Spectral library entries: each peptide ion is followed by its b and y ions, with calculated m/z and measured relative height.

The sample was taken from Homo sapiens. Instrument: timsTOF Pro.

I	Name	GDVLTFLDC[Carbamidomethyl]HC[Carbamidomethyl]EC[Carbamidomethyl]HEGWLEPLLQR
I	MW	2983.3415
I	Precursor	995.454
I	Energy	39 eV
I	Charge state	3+
mz	height	Annotation
937.369	1.00	b15^2
385.208	0.85	b4
1176.520	0.66	y18^2
486.256	0.61	b5
1058.919	0.60	b17^2
1119.978	0.58	y17^2
1179.982	0.57	b19^2
1115.461	0.57	b18^2
872.847	0.55	b14^2
272.124	0.55	b3
626.398	0.55	y5
913.919	0.54	y14^2
633.324	0.49	b6
1111.626	0.48	y9
1158.525	0.46	b10
1405.622	0.46	b23^2
746.408	0.45	b7
861.435	0.45	b8
1240.668	0.41	y10
1250.054	0.40	y19^2
755.441	0.36	y6
1357.120	0.33	y21^2
1054.604	0.33	y8
1062.464	0.33	y16^2
868.525	0.28	y7
1300.578	0.07	y20^2
//

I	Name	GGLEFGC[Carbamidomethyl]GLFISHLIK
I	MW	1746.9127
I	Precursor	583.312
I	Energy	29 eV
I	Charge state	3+
mz	height	Annotation
622.845	1.00	y11^2
373.281	0.91	y3
817.442	0.77	y14^2
510.340	0.65	y4
696.379	0.62	y12^2
710.456	0.57	y6
760.900	0.54	y13^2
688.327	0.48	b13^2
970.608	0.36	y8
857.524	0.35	y7
597.372	0.35	y5
1244.682	0.28	y11
1027.630	0.07	y9
//

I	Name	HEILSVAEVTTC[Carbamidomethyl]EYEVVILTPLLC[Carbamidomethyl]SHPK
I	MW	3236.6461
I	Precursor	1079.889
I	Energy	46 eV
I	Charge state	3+
mz	height	Annotation
1165.640	1.00	y10
580.309	0.89	b5
1079.573	0.83	b10
1093.556	0.83	b19^2
476.258	0.80	y8^2
628.287	0.79	y5
526.781	0.79	y9^2
679.377	0.76	b6
468.257	0.74	y4
738.934	0.72	y13^2
1080.047	0.69	y18^2
1180.621	0.67	b11
1244.627	0.67	y21^2
1278.724	0.67	y11
639.866	0.66	y11^2
380.193	0.63	b3
951.508	0.61	y8
1052.556	0.59	y9
881.404	0.53	b15^2
1037.014	0.51	b18^2
930.938	0.48	b16^2
583.324	0.47	y10^2
750.414	0.47	b7
879.457	0.37	b8
980.472	0.37	b17^2
978.525	0.37	b9
493.277	0.33	b4
267.109	0.27	b2
854.455	0.07	y7
//

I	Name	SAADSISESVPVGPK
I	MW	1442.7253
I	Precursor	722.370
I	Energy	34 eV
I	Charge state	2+
mz	height	Annotation
899.483	1.00	y9
497.308	0.62	y5
596.377	0.59	y6
400.255	0.52	y4
1214.626	0.51	y12
432.173	0.47	b5
848.363	0.45	b9
683.409	0.42	y7
761.331	0.40	b8
1285.663	0.39	y13
1099.599	0.38	y11
632.289	0.37	b7
545.257	0.36	b6
1012.567	0.35	y10
812.451	0.32	y8
345.140	0.30	b4
947.432	0.28	b10
301.187	0.18	y3
//

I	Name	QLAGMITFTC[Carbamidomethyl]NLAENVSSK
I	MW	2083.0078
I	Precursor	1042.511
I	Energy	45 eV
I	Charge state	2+
mz	height	Annotation
1222.573	1.00	y11
847.452	0.77	y8
370.208	0.74	b4
321.177	0.71	y3
1369.642	0.67	y12
715.381	0.67	b7
663.331	0.63	y6
1470.689	0.58	y13
614.333	0.50	b6
501.249	0.50	b5
420.245	0.44	y4
534.288	0.44	y5
734.368	0.44	y7
313.187	0.42	b3
1121.526	0.36	y10
1550.734	0.34	b14
963.497	0.24	b9
1583.773	0.09	y14
961.495	0.07	y9
//

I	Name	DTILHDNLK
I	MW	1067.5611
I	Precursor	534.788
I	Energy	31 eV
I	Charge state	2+
mz	height	Annotation
626.326	1.00	y5
739.410	0.70	y6
809.379	0.43	b7
374.240	0.32	y3
260.197	0.30	y2
489.267	0.29	y4
580.309	0.28	b5
922.463	0.28	b8
852.494	0.25	y7
330.166	0.24	b3
695.336	0.10	b6
//